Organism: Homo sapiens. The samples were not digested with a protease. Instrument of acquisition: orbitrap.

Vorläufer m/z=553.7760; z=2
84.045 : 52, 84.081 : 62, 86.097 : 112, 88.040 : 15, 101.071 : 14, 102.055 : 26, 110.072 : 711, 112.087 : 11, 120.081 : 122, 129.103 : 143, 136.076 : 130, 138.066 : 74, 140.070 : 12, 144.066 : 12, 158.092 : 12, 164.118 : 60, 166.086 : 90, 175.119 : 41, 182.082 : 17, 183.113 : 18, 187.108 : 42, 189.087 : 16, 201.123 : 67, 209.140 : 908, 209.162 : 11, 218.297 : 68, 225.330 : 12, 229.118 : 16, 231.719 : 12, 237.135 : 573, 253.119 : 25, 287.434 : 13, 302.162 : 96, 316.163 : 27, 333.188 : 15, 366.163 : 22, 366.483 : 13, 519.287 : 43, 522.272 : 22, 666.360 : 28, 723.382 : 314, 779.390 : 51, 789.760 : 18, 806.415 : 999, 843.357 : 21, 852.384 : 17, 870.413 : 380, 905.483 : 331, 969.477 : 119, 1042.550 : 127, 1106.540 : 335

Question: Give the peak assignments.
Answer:
175.119  y1
333.188  y3
519.287  y5
666.360  y6
723.382  y7
870.413  y8
969.477  y9
237.135  b2
158.092  y1-NH3
316.163  y3-NH3
806.415  y8-CH4SO
905.483  y9-CH4SO
366.163  b3-H2O
209.140  a2
1106.540  precursor
183.113  int VT-H2O
187.108  int SV
201.123  int VT
110.072  imm. H
112.087  imm. R-NH3
120.081  imm. F

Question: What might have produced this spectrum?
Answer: HVM(+15.99)GFSVTGR (confidence 99%)

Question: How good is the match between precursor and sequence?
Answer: Calc. m/z 553.7742, error +3.2 ppm.

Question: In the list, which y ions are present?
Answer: y1, y3, y5, y6, y7, y8 and y9.

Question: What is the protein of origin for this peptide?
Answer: BOS complex subunit NOMO1 (NOMO1, Q15155), residues 325 to 334; the same sequence is also encoded elsewhere (other genes: 2).

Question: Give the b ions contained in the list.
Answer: b2.